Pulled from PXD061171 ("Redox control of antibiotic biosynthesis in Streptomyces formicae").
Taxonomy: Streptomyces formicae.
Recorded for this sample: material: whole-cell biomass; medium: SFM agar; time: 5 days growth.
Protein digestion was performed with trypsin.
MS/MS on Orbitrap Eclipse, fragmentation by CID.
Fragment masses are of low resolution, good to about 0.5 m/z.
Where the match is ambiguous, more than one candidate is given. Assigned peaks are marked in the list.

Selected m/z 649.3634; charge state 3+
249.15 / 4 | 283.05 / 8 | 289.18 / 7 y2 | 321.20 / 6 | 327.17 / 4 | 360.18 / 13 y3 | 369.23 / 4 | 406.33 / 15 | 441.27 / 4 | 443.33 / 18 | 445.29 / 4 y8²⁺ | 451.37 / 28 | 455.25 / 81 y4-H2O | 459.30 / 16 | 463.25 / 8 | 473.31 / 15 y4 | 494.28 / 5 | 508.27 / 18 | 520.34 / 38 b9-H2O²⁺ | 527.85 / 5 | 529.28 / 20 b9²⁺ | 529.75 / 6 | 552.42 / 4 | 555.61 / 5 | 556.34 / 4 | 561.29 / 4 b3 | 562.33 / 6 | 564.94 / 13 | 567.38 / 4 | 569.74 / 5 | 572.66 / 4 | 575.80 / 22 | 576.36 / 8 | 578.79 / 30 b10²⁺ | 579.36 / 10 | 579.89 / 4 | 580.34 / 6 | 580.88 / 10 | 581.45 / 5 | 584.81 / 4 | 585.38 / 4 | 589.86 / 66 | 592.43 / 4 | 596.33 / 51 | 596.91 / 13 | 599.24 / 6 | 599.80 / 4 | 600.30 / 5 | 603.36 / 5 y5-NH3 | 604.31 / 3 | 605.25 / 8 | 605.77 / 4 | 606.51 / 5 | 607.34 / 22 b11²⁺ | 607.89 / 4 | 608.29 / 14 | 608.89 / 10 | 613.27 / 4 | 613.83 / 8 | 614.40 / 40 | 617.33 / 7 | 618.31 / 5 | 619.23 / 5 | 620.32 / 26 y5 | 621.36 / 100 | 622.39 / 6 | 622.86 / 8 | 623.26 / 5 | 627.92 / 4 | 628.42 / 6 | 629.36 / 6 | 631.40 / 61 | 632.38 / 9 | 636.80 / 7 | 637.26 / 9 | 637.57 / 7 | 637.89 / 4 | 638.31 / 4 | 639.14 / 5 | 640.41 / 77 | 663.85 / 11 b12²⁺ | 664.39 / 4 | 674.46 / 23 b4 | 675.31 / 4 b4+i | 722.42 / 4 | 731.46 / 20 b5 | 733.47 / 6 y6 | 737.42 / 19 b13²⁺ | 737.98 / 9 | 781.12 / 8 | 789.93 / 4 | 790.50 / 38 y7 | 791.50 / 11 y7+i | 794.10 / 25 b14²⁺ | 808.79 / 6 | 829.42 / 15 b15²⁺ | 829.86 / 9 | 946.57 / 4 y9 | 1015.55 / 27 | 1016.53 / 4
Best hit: (tmtpro)-AQGLGPGDGVGLFLANR
Match probability: 90%
Could also be: n/a
Chemical formula: C80[13C]7H141N23[15N]2O25
Calculated monoisotopic mass: 1945.0706 Da
Backbone bonds with an ion: 11 of 16
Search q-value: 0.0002
Source protein: Long-chain-fatty-acid--CoA ligase (KY5_6449, A0A291QIV8)
Residues: 56-72
Organism: Streptomyces formicae
Observed mass: 1945.068 Da
Order taken from the database: A1-G3, P6-D8, N16-R17